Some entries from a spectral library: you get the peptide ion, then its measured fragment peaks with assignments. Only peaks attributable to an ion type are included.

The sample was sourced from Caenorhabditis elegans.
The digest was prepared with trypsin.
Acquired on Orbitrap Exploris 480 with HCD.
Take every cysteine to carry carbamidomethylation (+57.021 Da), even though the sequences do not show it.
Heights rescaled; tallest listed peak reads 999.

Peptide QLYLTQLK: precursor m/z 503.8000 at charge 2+
(129.102 : 181) (y1-H2O)
(130.085 : 111) (y1-NH3)
(136.075 : 999) (immonium Y)
(147.112 : 254) (y1)
(214.154 : 454) (a2)
(224.138 : 248) (b2-H2O)
(225.122 : 80) (b2-NH3)
(230.112 : 130) (int. TQ)
(242.149 : 157) (b2)
(249.158 : 173) (int. LY-CO)
(260.196 : 207) (y2)
(277.153 : 59) (int. LY)
(325.186 : 51) (int. LTQ-H2O)
(343.195 : 121) (int. LTQ)
(360.189 : 68) (int. YLT-H2O)
(370.244 : 45) (y3-H2O)
(371.229 : 87) (y3-NH3)
(374.222 : 40) (y6-H2O^2)
(378.203 : 24) (int. YLT)
(383.227 : 49) (y6^2)
(387.201 : 71) (b3-H2O)
(388.186 : 94) (b3-NH3)
(388.254 : 100) (y3)
(405.212 : 42) (b3)
(489.301 : 792) (y4)
(494.792 : 908) (parent-H2O^2)
(500.287 : 74) (b4-H2O)
(506.258 : 60) (int. YLTQ)
(601.332 : 32) (b5-H2O)
(602.387 : 494) (y5)
(619.343 : 50) (b5)
(729.387 : 152) (b6-H2O)
(747.437 : 37) (y6-H2O)
(765.446 : 741) (y6)
(842.479 : 47) (b7-H2O)
(878.538 : 71) (y7)
Confidence: 0.99

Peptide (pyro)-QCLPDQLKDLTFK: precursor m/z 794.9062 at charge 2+
(120.081 : 206) (immonium F)
(129.101 : 250) (y1-H2O)
(130.086 : 247) (y1-NH3)
(147.112 : 328) (y1)
(272.067 : 470) (b2)
(294.180 : 227) (y2)
(385.154 : 246) (b3)
(602.836 : 999) (y10^2)
(623.348 : 294) (y5)
(751.437 : 298) (y6)
(864.508 : 238) (y7)
(1204.659 : 698) (y10)
Confidence: 0.99

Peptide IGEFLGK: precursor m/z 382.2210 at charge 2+
(120.080 : 360) (immonium F)
(129.102 : 121) (y1-H2O)
(130.086 : 45) (y1-NH3)
(143.117 : 125) (a2)
(147.112 : 106) (y1)
(171.112 : 118) (b2)
(187.070 : 58) (int. GE)
(187.107 : 44) (y2-NH3)
(204.133 : 310) (y2)
(317.216 : 170) (y3)
(334.138 : 258) (int. GEF)
(447.220 : 40) (b4)
(464.287 : 134) (y4)
(575.312 : 35) (y5-H2O)
(593.330 : 109) (y5)
(632.345 : 39) (y6-H2O)
(650.347 : 999) (y6)
Confidence: 0.99

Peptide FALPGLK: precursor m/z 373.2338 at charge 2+
(120.080 : 999) (immonium F)
(129.102 : 53) (y1-H2O)
(147.112 : 88) (y1)
(155.081 : 51) (int. PG)
(191.116 : 265) (a2)
(219.112 : 208) (b2)
(268.164 : 88) (int. LPG)
(414.268 : 522) (y4)
(527.351 : 145) (y5)
(598.386 : 216) (y6)
Confidence: 0.98

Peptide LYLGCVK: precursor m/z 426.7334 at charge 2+
(129.102 : 127) (y1-H2O)
(130.085 : 67) (y1-NH3)
(133.042 : 58) (immonium C(cam))
(136.075 : 999) (immonium Y)
(147.112 : 122) (y1)
(246.181 : 94) (y2)
(249.158 : 677) (a2)
(277.153 : 196) (b2)
(331.140 : 183) (int. LGC)
(361.680 : 49) (y6-NH3^2)
(406.212 : 75) (y3)
(463.230 : 398) (y4)
(576.315 : 938) (y5)
(739.374 : 423) (y6)
Confidence: 0.90